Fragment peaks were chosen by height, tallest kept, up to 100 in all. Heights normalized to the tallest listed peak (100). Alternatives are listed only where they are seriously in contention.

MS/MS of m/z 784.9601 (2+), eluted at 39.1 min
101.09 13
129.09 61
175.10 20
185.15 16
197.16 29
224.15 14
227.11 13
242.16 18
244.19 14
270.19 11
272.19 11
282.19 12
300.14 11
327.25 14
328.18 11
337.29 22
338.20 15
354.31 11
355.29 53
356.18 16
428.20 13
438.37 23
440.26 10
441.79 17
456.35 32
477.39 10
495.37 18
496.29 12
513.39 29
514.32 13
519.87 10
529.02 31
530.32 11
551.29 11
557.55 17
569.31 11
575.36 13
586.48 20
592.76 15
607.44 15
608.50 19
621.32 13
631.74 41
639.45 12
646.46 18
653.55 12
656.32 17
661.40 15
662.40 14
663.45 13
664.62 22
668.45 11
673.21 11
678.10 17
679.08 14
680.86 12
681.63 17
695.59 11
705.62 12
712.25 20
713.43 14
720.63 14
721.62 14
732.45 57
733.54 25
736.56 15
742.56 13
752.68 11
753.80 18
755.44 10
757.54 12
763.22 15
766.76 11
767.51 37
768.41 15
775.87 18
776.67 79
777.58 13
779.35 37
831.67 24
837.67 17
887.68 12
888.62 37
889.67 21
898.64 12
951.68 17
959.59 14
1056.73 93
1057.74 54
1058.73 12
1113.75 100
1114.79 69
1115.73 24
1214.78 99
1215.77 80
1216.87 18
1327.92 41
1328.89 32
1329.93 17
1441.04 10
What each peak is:
m/z 175.10: y1 +R
m/z 661.40: y6
m/z 732.45: y7 +A
m/z 831.67: y8 +V
m/z 888.62: y9 +G
m/z 959.59: y10 +A
m/z 1056.73: y11 +P
m/z 529.02: y11++
m/z 1113.75: y12 +G
m/z 557.55: y12++
m/z 1214.78: y13 +T
m/z 1327.92: y14 +L
m/z 1441.04: y15 +L
m/z 242.16: b2 +KL
m/z 355.29: b3 +L
m/z 456.35: b4 +T
m/z 513.39: b5 +G
m/z 681.63: b7 +PA
m/z 837.67: b9 +GV
m/z 224.15: b2-H2O
m/z 337.29: b3-H2O
m/z 438.37: b4-H2O
m/z 495.37: b5-H2O
m/z 720.63: b8-H2O
m/z 101.09: a1
m/z 327.25: a3
m/z 653.55: a7
m/z 664.62: b7-NH3 or y14++
m/z 356.18: b3 M+1
m/z 514.32: b5 M+1
m/z 733.54: y7 M+1
m/z 889.67: y9 M+1
m/z 1057.74: y11 M+1
m/z 1114.79: y12 M+1
m/z 1215.77: y13 M+1
m/z 1328.89: y14 M+1
ID: KLLTGPAGVATVNATR (very high, 99%)
Mods: none | Formula: C68H121N21O21 | Calculated mass: 1567.9046 Da | Matched intensity: 52% | Backbone bonds with an ion: 11 of 15 | Source protein: Myosin regulatory light chain, putative (TGME49_315780, A0A125YT29) | Protein positions: 191-206 | Protein's organism: Toxoplasma gondii | Neutral mass: 1567.906 Da

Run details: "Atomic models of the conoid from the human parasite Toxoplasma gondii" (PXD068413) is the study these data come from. Biological source: Toxoplasma gondii. Digestion of the proteins employed trypsin. Data acquired on Orbitrap Eclipse. The fragment scans are low resolution (about ±0.5 m/z).